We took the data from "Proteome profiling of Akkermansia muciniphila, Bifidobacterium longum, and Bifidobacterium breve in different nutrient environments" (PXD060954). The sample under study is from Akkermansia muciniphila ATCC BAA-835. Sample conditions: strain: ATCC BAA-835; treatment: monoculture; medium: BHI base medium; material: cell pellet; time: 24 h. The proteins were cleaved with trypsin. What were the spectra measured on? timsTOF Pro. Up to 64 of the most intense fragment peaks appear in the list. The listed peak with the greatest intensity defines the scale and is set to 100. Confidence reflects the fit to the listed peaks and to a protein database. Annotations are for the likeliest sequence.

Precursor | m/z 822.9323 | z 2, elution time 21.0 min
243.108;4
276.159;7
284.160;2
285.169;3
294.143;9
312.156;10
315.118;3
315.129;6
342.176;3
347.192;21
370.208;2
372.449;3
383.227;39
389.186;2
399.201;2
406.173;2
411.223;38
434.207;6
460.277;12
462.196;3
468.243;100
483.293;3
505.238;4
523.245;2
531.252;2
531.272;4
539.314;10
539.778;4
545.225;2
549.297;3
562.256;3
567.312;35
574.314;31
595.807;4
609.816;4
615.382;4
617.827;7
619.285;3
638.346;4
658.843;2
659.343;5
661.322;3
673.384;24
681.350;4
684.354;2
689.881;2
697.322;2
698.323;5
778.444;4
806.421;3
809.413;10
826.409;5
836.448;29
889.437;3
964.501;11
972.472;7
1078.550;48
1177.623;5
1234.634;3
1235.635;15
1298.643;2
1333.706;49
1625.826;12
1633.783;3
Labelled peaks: 243.108 int(NQ), 276.159 y2+, 284.160 a3+, 294.143 b3-H2O+, 312.156 b3+, 342.176 int(VNQ), 347.192 y3+, 370.208 int(VGVN), 383.227 a4+, 406.173 int(NQY), 411.223 b4+, 460.277 y4+, 468.243 b5+, 505.238 int(VNQY), 531.272 y9-NH3++, 539.314 a6+, 539.778 y9++, 549.297 b6-H2O+, 567.312 b6+, 574.314 y5+, 617.827 y11++, 658.843 y12-NH3++, 673.384 y6+, 681.350 b7+, 809.413 b8+, 836.448 y7+, 964.501 y8+, 972.472 b9+, 1078.550 y9+, 1177.623 y10+, 1234.634 y11+, 1333.706 y12+
Top hit: [-17.0265]-QSIVGVNQYVNLAEK
Confidence: high, 99%
Competing matches: none found
PTMs: cyclisation to pyroglutamate on the N-terminus
Matched intensity: 81%
Bonds covered: 11 of 14
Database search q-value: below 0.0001
Species: Akkermansia muciniphila
Measured neutral mass: 1643.850 Da
Order taken from the database: Q1-I3, E14-K15